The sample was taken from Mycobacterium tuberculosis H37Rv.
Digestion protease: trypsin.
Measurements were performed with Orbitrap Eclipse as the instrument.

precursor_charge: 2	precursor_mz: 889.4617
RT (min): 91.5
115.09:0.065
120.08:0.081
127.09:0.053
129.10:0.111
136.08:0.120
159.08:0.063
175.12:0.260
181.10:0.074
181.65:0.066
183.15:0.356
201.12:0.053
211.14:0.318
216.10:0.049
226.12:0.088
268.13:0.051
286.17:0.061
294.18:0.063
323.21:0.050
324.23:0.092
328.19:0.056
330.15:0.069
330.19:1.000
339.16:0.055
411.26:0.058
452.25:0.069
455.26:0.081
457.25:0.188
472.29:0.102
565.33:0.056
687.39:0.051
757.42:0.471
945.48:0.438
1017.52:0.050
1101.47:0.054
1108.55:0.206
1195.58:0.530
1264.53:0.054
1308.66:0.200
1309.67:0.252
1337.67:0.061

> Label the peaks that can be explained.
- 175.12: y1 +R
- 472.29: y4 +PTV
- 757.42: y7 +PTS
- 945.48: y9 +GM
- 1108.55: y10 +Y
- 1195.58: y11 +S
- 1308.66: y12 +L
- 159.08: b2 +TG
- 455.26: y4-NH3
- 339.16: b4-H2O
- 452.25: b5-H2O
- 565.33: b6-H2O
- 183.15: int(PL-CO)
- 201.12: int(LS)
- 211.14: int(PL)
- 324.23: int(PLL)
- 330.15: int(MPT)
- 411.26: int(PLLS)
- 136.08: immonium Y
- 1309.67: y12 M+1

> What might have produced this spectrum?
TGTPLLSYGMPTSPTVR [very strong, 99%]

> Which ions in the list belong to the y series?
y1, y4, y7, y9, y10, y11 and y12.

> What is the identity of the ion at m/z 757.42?
The signal at m/z 757.42 corresponds to y7, namely the last 7 residues (PTSPTVR), charge 1+.

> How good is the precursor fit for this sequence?
theoretical_mz=889.4613; error=+0.5 ppm.

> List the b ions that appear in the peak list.
b2.